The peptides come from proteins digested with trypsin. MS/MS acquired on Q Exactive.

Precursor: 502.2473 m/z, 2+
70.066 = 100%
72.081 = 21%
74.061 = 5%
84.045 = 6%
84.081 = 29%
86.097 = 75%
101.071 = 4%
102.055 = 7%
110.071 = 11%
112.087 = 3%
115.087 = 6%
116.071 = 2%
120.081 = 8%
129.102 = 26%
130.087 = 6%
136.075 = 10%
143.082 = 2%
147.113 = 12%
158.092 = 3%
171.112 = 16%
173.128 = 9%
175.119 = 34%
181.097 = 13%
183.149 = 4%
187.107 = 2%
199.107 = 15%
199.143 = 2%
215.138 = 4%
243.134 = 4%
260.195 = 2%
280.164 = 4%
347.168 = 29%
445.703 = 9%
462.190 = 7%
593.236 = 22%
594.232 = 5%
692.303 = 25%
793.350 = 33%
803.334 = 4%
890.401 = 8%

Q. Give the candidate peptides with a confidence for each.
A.
#1 IPTVMDGDR, 99%

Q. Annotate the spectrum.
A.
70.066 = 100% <imm(P)>
72.081 = 21% <imm(V)>
74.061 = 5% <imm(T)>
84.045 = 6% <?>
84.081 = 29% <?>
86.097 = 75% <imm(L/I)>
101.071 = 4% <?>
102.055 = 7% <?>
110.071 = 11% <?>
112.087 = 3% <imm(R-NH3)>
115.087 = 6% <?>
116.071 = 2% <?>
120.081 = 8% <?>
129.102 = 26% <?>
130.087 = 6% <?>
136.075 = 10% <?>
143.082 = 2% <?>
147.113 = 12% <?>
158.092 = 3% <y1-NH3>
171.112 = 16% <internal PT-CO>
173.128 = 9% <?>
175.119 = 34% <y1>
181.097 = 13% <internal PT-H2O>
183.149 = 4% <a2>
187.107 = 2% <?>
199.107 = 15% <internal PT>
199.143 = 2% <?>
215.138 = 4% <?>
243.134 = 4% <?>
260.195 = 2% <?>
280.164 = 4% <?>
347.168 = 29% <y3>
445.703 = 9% <y8^2+>
462.190 = 7% <y4>
593.236 = 22% <y5>
594.232 = 5% <?>
692.303 = 25% <y6>
793.350 = 33% <y7>
803.334 = 4% <?>
890.401 = 8% <y8>

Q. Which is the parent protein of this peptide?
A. ABC transporter C family member 4 (ABCC4, Q7DM58), residues 1469 to 1477; number of other genes with the same peptide: 4.

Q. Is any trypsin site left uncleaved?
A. The peptide contains none.

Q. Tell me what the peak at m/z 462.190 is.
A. m/z 462.190 corresponds to y4, i.e. the last 4 residues (DGDR), charge 1+.